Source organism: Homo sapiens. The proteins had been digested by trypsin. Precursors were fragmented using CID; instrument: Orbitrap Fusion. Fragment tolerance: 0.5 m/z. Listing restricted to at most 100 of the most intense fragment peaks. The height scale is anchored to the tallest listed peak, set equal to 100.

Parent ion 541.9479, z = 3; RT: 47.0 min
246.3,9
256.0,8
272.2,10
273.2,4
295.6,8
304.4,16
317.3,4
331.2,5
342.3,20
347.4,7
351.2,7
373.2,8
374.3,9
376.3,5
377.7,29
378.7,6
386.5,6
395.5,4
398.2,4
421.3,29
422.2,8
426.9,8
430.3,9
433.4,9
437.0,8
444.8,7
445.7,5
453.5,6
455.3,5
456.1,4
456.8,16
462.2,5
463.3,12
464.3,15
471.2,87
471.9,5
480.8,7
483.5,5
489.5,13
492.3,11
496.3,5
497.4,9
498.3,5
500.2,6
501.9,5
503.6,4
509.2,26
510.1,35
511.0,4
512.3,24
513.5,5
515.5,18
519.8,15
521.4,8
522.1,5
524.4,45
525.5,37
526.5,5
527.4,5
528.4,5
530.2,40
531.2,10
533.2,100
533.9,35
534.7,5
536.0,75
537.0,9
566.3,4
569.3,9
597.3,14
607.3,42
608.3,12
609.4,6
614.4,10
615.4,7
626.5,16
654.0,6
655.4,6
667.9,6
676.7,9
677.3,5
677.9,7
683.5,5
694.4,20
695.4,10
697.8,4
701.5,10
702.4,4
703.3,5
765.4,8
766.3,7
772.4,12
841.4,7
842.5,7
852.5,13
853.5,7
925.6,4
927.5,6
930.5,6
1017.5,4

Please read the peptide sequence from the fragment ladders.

The precursor appears at m/z 541.9479 with charge 3+; its neutral mass is 1622.822 Da.

From the C-terminus, the y series, with water plus one proton (19.018) as its origin:
y2 272.2: +253.2 = perhaps P + R (order unknown)
y3 373.2: +101.0 = T
y4 510.1: +136.9 = H
y5 607.3: +97.2 = P
y6 694.4: +87.1 = S
y7 765.4: +71.0 = A
y8 852.5: +87.1 = S
Subtract the last y ion from the whole peptide (MH+): 771.3 = an unread stretch

Take a proton (1.007) as the start and read the b series from the N-terminus:
b1 317.3: +316.3 = S with the terminal +229.16
b 614.4: +297.1 = perhaps C(+57.02) + H (order unknown)
b 701.5: +87.1 = S
b 772.4: +70.9 = A
b 930.5: +158.1 = perhaps A + S, or G + T (order unknown)
b 1017.5: +87.0 = S

Together the steps give (tmt)-S<gap 297.1>SASASPHT<gap 253.2>, with each open stretch written as its mass.

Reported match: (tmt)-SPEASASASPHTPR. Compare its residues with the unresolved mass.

PEA weighs 297.132, for the gap of 297.1.
PR weighs 253.154, for the gap of 253.2.
The whole peptide comes to 1622.822 Da, against 1622.822 measured.

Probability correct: 99%
Identified fragments: y2 (272.2); y3 (373.2); y4 (510.1); y5 (607.3); y5^2+ (304.4); y6 (694.4); y7 (765.4); y8 (852.5); y8^2+ (426.9); b1 (317.3); b4 (614.4); b5 (701.5); b6 (772.4); b7^2+ (430.3); b8 (930.5); b9 (1017.5); b9^2+ (509.2); b11^2+ (626.5); b12^2+ (676.7); y4-H2O (492.3); b7-H2O^2+ (421.3); b8-H2O^2+ (456.8); y7^3+ or y4^2+ (256.0); precursor-H2O^3+ (536.0); y4 13C (511.0); y5 13C (608.3); y6 13C (695.4); b5 13C (702.4); y8 13C (853.5)